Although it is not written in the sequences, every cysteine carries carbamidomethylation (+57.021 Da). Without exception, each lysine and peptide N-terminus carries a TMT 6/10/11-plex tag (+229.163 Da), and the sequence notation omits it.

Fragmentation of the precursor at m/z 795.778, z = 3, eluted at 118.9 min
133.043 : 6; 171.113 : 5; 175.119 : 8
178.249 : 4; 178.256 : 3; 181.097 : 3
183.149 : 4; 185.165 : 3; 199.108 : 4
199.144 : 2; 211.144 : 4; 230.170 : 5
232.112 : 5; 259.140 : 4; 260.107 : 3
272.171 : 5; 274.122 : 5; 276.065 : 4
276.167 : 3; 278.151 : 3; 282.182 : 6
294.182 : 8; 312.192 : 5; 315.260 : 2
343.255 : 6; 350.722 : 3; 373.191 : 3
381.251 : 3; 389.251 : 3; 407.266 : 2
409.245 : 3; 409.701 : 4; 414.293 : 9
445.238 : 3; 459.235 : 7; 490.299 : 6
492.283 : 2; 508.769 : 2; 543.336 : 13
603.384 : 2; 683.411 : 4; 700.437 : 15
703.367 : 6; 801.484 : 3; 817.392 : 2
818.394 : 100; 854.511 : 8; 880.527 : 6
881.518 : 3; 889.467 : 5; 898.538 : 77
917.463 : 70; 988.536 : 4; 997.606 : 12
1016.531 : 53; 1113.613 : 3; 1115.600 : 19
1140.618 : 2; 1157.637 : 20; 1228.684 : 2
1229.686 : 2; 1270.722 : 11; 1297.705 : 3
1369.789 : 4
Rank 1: LAECDVVVICVPTPLTITR [very strong, 99%]
Theoretical neutral mass: 2384.3010 Da
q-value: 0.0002
Taxon: Desulfitobacterium hafniense
Stretches of unproven order: none
Matched peaks: y1 at 175.119; y2 at 276.167; y3 at 389.251; y4 at 490.299; y5 at 603.384; y6 at 700.437; y6^2 at 350.722; y7 at 801.484; y8 at 898.538; y9 at 997.606; y10 at 1157.637; y11 at 1270.722; y12 at 1369.789; b1 at 343.255; b2 at 414.293; b3 at 543.336; b4 at 703.367; b5 at 818.394; b6 at 917.463; b7 at 1016.531; b8 at 1115.600; b9 at 1228.684; y2-NH3 at 259.140; y6-NH3 at 683.411; y8-H2O at 880.527; y8-NH3 at 881.518; y10-NH3 at 1140.618; a1 at 315.260; a6 at 889.467; a7 at 988.536; internal PT-CO at 171.113; internal PT-H2O at 181.097; internal PL-CO at 183.149; internal PT at 199.108; internal VV at 199.144; internal PL at 211.144; internal CV-CO at 232.112; internal CV at 260.107; internal IC at 274.122; internal CD at 276.065; internal TPL-H2O at 294.182; internal TPL at 312.192; internal VIC at 373.191; internal PTPL at 409.245; imm C(cam) at 133.043; whole tag at 230.170; b9 iso1 at 1229.686

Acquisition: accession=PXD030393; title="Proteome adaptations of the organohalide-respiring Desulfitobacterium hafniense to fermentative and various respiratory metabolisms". Derived from Desulfitobacterium hafniense DCB-2. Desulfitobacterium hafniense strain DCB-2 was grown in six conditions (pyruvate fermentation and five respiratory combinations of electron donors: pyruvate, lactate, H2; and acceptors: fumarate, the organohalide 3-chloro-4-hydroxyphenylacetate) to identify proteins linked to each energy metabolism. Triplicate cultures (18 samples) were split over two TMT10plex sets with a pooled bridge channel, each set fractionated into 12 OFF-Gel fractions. The sample: strain: DCB-2; material: cells; extract: OFF-Gel peptide fraction; fraction: 02. Cleaved with trypsin. Note that the data were acquired on Orbitrap Fusion Lumos with HCD fragmentation.